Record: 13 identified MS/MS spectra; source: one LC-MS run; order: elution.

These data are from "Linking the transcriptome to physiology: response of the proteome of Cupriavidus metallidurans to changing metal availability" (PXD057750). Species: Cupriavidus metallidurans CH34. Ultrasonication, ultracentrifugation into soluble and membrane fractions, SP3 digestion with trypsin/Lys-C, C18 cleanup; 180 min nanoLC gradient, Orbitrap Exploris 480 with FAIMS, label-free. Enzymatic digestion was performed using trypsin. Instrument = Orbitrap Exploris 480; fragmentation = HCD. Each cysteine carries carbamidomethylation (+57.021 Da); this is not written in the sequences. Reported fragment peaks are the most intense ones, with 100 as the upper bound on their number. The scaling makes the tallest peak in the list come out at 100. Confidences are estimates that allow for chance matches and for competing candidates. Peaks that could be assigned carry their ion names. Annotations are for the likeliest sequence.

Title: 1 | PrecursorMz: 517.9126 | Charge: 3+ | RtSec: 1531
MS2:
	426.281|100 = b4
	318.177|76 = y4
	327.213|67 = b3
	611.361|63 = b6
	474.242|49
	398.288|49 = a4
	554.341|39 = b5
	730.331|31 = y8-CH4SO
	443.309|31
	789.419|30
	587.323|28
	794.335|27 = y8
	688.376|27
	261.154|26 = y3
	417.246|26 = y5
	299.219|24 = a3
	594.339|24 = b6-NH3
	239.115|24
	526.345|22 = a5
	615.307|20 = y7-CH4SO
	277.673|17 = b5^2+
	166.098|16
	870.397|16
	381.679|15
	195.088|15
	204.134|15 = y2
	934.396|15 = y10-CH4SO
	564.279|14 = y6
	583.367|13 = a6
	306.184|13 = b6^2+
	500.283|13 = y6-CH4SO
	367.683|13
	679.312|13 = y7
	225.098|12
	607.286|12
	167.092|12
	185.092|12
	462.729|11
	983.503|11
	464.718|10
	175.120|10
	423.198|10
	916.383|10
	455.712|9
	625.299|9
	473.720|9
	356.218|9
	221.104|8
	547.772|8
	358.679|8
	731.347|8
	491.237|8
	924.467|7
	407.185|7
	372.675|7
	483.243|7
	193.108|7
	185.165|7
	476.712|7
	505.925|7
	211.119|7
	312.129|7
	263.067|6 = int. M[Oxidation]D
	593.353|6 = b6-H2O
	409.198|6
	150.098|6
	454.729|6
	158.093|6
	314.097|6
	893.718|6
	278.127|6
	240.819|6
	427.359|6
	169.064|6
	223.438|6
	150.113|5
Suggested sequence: RGIVQGM[Oxidation]DDM[Oxidation]VGGGK
Confidence in the match: 99%
Theoretical neutral mass: 1550.7181 Da
Explained intensity: 55%
Order not shown by the fragments: R1-I3, G14-K15

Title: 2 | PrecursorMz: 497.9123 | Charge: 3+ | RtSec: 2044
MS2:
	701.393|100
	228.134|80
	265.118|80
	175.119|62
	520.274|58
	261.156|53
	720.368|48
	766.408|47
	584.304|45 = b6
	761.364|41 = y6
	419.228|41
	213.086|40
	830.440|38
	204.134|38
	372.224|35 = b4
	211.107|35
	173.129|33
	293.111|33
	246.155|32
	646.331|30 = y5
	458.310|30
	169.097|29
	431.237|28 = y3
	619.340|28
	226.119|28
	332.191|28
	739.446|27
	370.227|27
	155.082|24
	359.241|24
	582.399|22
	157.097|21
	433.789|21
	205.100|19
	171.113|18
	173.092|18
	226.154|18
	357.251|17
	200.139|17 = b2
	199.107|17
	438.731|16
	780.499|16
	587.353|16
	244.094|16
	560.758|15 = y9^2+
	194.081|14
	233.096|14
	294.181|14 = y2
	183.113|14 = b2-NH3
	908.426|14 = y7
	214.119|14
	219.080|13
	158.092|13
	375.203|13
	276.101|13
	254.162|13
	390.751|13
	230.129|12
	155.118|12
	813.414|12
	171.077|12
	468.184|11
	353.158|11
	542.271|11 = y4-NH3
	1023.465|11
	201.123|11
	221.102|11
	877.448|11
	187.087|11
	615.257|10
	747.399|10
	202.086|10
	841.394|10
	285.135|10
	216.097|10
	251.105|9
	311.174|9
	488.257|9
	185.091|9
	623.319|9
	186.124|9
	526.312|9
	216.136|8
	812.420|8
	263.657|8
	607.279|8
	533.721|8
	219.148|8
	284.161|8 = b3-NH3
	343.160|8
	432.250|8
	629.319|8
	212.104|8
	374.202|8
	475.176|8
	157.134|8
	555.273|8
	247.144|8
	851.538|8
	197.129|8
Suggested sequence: KATAPDFDSQHFK
Confidence in the match: 90%
Theoretical neutral mass: 1490.7154 Da
Explained intensity: 13%
Order not shown by the fragments: K1-A2, T3-A4, P5-D6, S9-Q10, F12-K13

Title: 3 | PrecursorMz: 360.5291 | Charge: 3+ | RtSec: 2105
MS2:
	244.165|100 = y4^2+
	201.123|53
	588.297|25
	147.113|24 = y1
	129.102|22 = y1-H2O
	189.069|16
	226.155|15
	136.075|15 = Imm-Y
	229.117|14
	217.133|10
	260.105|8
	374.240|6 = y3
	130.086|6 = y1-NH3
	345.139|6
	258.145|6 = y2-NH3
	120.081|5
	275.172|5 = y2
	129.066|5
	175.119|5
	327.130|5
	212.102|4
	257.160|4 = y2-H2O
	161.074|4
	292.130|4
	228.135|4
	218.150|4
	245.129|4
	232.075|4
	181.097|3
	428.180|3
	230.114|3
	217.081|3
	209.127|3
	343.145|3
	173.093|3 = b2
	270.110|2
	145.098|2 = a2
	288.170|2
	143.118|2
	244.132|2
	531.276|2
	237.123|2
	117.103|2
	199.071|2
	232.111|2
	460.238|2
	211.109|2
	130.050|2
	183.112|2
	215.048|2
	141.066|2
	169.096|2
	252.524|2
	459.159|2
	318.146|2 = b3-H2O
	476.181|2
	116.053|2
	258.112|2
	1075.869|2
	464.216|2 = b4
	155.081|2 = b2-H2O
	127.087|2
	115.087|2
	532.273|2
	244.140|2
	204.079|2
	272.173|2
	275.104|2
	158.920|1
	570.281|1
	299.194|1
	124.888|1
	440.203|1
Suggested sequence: ATYQEIVQK
Confidence in the match: 99%
Theoretical neutral mass: 1078.5659 Da
Explained intensity: 42%
Order not shown by the fragments: A1-T2, Y3-Q4

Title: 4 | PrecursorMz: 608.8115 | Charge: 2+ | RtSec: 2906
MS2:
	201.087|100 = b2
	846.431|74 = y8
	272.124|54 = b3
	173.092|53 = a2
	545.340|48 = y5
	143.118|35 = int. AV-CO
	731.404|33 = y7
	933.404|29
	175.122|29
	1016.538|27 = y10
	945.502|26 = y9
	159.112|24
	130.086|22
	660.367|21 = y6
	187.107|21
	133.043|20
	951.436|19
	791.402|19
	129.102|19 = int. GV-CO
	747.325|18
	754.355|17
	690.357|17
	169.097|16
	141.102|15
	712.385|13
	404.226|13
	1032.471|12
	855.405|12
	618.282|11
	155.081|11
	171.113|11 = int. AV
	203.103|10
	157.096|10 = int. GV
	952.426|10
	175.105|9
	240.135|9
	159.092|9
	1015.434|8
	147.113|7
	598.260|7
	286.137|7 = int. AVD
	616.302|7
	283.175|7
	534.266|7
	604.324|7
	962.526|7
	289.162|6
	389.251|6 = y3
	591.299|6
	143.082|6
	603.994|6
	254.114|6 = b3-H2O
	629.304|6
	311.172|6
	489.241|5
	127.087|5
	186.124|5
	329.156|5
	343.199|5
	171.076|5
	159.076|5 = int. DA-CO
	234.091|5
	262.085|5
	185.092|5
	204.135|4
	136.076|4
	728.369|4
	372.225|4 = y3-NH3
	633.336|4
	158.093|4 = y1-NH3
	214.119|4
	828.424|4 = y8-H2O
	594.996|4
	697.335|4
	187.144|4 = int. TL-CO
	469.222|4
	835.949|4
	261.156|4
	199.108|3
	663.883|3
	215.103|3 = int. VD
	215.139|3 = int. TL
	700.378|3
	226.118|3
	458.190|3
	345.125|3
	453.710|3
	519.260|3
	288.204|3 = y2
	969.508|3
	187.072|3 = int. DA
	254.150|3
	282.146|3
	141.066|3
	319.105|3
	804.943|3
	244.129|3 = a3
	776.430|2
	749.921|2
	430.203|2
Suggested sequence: AEAVDADGVTLR
Confidence in the match: 99%
Theoretical neutral mass: 1215.6095 Da
Explained intensity: 48%
Order not shown by the fragments: A1-E2, G8-V9, L11-R12
Probably mixed in: SVVWEEAENR [z=2] - b2 187.107 | y2 289.162 | y4 489.241 | y5 618.282 | y6 747.325 | y7 933.404 | y8 1032.471

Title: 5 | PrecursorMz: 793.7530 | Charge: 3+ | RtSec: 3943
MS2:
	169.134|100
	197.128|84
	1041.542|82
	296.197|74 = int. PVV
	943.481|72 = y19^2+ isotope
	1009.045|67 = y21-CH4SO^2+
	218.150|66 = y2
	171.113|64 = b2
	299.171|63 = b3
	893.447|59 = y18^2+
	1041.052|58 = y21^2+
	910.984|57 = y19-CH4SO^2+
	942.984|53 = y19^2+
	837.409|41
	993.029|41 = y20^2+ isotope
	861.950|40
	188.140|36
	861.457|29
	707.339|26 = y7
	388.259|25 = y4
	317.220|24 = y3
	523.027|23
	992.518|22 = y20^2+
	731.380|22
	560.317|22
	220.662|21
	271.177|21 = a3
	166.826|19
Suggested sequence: LGQPVVIENRPGAGGNIGM[Oxidation]DAVAK
Confidence in the match: 90%
Theoretical neutral mass: 2378.2376 Da
Explained intensity: 60%
Order not shown by the fragments: L1-G2, I7-I17, G18-D20, A23-K24

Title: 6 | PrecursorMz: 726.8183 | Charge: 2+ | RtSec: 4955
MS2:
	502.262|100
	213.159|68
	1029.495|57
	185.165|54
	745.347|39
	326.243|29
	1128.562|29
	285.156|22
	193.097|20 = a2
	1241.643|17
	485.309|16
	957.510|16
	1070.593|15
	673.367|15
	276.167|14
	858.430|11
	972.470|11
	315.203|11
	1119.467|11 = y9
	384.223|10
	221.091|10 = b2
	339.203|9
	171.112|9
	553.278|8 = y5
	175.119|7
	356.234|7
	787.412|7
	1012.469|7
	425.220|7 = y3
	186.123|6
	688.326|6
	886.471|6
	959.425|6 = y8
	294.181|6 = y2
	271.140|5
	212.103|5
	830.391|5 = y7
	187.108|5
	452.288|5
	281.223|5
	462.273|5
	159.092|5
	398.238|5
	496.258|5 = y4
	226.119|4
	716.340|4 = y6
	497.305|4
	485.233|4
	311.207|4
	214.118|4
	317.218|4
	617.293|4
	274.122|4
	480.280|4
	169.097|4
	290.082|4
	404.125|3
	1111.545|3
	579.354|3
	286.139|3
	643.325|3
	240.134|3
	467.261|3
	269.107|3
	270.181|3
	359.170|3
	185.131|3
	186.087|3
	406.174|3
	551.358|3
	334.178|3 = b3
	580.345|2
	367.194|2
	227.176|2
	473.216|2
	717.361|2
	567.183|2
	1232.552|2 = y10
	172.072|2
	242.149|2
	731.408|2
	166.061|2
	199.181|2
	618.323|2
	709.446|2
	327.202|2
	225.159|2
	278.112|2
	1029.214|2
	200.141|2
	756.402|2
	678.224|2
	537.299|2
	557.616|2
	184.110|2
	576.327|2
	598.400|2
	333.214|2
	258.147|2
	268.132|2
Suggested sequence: GYICENYGAMFK
Confidence in the match: 90%
Theoretical neutral mass: 1451.6214 Da
Explained intensity: 10%
Order not shown by the fragments: G1-Y2, F11-K12

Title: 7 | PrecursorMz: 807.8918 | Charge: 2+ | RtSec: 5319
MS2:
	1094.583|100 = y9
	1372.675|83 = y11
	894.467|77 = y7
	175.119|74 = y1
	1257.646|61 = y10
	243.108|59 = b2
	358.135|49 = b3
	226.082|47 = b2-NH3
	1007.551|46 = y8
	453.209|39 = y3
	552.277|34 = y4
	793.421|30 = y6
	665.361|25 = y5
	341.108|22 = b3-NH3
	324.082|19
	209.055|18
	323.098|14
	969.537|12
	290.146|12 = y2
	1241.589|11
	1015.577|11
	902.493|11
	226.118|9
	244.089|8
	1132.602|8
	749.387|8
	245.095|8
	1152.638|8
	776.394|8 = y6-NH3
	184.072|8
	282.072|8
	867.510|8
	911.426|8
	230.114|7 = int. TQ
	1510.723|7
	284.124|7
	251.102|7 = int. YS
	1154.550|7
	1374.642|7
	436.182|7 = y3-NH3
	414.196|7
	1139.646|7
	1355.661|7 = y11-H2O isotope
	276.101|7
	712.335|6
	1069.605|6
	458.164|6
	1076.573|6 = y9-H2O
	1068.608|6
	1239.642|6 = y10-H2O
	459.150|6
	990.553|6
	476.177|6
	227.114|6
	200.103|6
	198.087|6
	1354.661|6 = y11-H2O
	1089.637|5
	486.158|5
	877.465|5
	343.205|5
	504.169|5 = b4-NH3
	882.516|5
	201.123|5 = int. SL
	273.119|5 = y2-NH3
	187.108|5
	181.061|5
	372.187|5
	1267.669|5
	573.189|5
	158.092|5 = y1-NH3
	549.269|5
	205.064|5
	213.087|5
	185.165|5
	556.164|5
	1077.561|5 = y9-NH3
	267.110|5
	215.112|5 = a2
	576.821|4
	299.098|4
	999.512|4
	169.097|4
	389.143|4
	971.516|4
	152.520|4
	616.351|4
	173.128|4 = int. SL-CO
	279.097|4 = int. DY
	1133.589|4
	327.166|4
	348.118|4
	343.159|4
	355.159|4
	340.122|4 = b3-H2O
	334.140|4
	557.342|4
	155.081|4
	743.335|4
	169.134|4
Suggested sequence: NQDYSLTQIVYDR
Confidence in the match: 99%
Theoretical neutral mass: 1613.7686 Da
Explained intensity: 66%
Order not shown by the fragments: N1-Q2
Probably mixed in: GM[Oxidation]AAQAVSPLDALTPR [z=2] - b2 205.064 | b3 276.101 | y5 557.342 | y9 969.537 | y10 1068.608 | y11 1139.646

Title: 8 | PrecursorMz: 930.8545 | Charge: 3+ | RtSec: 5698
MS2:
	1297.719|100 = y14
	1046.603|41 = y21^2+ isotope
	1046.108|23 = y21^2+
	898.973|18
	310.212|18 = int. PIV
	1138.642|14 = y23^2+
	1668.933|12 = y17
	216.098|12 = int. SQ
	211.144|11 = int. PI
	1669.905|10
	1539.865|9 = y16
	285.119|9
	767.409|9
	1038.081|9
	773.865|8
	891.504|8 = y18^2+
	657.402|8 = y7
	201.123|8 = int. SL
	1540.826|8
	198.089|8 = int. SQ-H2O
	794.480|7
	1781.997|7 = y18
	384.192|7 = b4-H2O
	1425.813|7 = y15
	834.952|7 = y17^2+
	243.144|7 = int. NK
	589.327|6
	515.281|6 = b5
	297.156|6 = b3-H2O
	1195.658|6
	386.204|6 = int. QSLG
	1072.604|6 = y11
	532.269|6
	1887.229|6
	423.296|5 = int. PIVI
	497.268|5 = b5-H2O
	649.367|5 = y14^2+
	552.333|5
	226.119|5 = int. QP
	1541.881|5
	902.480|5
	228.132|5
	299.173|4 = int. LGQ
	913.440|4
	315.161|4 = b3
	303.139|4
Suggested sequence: VSQSLGQPIVIENKPGANSTLGVGVVAR
Confidence in the match: 90%
Theoretical neutral mass: 2789.5399 Da
Explained intensity: 74%
Order not shown by the fragments: V1-Q3, S4-L5, G6-Q7, P8-V10, P15-A17, N18-L21, G22-R28

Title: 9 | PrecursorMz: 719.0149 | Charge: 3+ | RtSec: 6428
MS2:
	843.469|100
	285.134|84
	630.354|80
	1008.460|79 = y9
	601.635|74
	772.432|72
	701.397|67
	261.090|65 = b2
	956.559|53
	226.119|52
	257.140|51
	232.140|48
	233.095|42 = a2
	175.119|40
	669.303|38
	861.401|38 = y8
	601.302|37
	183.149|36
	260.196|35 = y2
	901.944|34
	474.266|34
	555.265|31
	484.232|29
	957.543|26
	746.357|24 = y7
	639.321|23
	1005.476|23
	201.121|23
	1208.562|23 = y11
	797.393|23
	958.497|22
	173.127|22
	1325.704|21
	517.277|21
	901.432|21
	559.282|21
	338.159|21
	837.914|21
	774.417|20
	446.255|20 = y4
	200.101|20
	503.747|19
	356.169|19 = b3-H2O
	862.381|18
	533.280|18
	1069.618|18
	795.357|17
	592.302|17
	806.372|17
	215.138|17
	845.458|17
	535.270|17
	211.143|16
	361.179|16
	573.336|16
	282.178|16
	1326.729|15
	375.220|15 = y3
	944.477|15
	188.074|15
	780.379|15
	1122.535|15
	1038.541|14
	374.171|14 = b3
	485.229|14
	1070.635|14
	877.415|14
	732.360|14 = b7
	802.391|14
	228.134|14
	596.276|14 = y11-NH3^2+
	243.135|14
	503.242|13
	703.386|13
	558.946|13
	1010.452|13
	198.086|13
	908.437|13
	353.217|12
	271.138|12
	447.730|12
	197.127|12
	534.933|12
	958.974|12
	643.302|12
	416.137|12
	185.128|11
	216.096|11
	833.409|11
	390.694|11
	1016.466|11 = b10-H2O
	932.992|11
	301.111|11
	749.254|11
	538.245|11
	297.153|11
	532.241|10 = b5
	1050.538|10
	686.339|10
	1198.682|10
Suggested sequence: MELTGVTSQSIFDDNAADIK
Confidence in the match: 99%
Theoretical neutral mass: 2154.0151 Da
Explained intensity: 17%
Order not shown by the fragments: M1-E2, T4-G5, V6-T7, S8-Q9, S10-I11, D14-A16, I19-K20

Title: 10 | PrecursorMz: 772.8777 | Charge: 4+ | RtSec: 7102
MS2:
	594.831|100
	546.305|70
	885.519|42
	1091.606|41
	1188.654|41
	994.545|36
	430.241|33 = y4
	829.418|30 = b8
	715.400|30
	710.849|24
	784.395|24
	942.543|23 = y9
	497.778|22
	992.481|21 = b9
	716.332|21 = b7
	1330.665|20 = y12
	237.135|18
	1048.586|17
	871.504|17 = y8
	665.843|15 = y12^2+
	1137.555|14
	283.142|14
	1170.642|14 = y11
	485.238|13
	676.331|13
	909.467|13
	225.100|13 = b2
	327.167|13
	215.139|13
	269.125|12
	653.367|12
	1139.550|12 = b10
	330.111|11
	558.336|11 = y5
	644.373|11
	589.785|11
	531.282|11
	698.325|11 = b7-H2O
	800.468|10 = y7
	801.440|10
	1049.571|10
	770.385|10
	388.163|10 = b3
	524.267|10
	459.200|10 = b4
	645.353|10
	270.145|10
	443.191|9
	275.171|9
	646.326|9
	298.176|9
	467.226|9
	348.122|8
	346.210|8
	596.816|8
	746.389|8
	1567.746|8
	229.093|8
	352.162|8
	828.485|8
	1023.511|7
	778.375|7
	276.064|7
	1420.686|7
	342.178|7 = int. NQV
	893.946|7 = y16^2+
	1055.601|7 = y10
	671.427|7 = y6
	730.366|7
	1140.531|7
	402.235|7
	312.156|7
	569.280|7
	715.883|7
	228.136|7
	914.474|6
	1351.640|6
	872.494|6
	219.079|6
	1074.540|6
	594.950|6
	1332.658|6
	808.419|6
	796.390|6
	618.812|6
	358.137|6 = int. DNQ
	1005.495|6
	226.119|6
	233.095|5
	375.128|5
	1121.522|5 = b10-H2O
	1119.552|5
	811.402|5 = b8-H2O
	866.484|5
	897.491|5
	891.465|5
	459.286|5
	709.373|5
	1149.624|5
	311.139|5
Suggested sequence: SHYAVTGLYFYDNQVCDIAAEIKPSAR
Confidence in the match: 99%
Theoretical neutral mass: 3087.4760 Da
Explained intensity: 24%
Order not shown by the fragments: S1-H2, V5-G7, D12-V15, P24-R27

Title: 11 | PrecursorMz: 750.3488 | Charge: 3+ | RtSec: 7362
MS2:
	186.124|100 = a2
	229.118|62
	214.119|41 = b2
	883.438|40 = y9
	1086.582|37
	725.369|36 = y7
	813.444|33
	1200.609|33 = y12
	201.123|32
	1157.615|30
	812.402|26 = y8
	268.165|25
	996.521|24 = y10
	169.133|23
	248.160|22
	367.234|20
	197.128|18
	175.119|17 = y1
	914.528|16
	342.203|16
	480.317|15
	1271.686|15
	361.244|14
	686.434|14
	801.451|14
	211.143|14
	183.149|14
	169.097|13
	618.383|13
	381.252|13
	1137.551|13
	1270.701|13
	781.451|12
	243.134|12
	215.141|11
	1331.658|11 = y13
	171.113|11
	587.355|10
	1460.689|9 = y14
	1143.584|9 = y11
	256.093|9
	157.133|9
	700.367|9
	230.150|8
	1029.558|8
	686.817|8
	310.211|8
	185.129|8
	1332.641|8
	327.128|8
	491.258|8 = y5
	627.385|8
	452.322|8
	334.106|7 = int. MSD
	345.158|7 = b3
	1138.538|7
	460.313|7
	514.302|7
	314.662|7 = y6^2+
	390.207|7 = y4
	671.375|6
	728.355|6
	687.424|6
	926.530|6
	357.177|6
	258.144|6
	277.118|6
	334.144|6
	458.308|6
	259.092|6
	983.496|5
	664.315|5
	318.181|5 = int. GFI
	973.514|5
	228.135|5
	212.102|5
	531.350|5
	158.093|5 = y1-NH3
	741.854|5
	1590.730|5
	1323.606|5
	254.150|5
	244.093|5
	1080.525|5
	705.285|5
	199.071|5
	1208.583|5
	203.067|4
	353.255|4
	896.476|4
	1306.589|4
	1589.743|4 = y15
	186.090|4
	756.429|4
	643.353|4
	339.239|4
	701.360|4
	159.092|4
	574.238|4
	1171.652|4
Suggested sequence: NVMSDLEEMGFIASPHTSAGR
Confidence in the match: 99%
Theoretical neutral mass: 2248.0253 Da
Explained intensity: 32%
Order not shown by the fragments: N1-V2, S4-L6, S18-G20
Probably mixed in: VELAGDLDVEALVR [z=2] - b2 229.118 | b3 342.203 | y4 458.308 | y5 587.355 | y7 801.451 | y8 914.528 | y9 1029.558 | y10 1086.582 | y11 1157.615 | y12 1270.701

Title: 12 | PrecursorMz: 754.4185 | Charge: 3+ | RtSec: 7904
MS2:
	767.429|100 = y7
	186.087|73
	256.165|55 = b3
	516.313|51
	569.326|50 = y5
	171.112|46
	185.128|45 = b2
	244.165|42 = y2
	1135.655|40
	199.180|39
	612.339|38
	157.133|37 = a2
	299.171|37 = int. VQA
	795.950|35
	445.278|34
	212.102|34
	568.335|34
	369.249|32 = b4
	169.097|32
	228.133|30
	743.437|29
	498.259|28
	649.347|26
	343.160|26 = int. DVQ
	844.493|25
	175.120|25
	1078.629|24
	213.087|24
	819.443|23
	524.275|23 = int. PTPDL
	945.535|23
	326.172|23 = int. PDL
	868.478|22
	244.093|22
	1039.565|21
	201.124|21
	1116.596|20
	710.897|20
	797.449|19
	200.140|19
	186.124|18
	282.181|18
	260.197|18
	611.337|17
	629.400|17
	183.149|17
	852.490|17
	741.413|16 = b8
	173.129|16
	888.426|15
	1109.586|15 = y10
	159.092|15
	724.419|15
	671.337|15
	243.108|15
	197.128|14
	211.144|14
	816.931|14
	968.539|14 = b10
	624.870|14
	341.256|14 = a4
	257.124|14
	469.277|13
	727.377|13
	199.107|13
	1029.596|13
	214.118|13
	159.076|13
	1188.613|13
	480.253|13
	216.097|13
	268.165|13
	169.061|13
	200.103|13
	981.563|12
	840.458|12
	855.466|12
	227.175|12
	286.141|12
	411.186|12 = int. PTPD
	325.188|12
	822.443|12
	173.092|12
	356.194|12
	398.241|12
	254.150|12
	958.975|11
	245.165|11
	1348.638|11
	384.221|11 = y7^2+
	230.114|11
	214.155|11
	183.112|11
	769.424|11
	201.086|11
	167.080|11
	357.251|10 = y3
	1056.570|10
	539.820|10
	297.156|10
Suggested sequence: LAALLSGDVQAIENVPTPDLPK
Confidence in the match: 99%
Theoretical neutral mass: 2260.2315 Da
Explained intensity: 26%
Order not shown by the fragments: L1-A2, L5-D8, V9-Q10, A11-I12, E13-V15, P16-T17, P18-D19, P21-K22

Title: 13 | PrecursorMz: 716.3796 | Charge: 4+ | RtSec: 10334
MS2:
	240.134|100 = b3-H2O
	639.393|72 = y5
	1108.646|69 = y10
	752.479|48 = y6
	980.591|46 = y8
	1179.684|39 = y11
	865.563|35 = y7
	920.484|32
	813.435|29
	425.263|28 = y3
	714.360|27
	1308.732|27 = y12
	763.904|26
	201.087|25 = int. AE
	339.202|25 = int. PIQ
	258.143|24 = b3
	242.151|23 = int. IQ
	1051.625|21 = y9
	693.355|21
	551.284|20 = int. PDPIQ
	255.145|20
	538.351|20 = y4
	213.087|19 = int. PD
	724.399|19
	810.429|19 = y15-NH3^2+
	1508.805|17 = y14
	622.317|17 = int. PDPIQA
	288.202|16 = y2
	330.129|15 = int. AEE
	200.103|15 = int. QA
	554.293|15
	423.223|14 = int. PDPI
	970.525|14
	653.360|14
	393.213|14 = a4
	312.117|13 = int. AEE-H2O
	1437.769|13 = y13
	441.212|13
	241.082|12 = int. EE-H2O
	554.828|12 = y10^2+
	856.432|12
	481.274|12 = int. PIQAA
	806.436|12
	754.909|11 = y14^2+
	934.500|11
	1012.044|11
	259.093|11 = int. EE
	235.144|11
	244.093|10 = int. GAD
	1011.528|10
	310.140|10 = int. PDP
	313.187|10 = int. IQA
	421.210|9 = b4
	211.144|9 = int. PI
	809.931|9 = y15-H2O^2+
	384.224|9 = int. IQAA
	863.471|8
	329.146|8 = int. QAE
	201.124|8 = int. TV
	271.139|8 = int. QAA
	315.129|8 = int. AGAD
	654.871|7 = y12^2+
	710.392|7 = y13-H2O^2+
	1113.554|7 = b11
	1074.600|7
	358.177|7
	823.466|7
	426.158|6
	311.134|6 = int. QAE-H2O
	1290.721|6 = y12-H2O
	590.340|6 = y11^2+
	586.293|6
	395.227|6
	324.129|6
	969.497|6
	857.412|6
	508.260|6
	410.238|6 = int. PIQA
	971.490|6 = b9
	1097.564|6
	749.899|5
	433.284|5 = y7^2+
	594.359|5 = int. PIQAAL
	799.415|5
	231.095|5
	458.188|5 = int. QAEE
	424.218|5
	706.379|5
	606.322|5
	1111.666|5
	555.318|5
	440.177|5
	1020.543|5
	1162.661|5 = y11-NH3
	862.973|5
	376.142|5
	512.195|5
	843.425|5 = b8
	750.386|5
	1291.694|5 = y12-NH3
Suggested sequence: GTVYPDPIQAALQAEEAGADLITLHLR
Confidence in the match: 99%
Theoretical neutral mass: 2861.4923 Da
Explained intensity: 70%
Order not shown by the fragments: G1-V3, P5-I8, L12-Q13, L26-R27
Probably mixed in: VVGDHPVSVALHTDVVVDVTVAVLGEHV [z=4] - y2 255.145 | y4 441.212 | y5 554.293 | y6 653.360 | y7 724.399 | y8 823.466 | b11 1074.600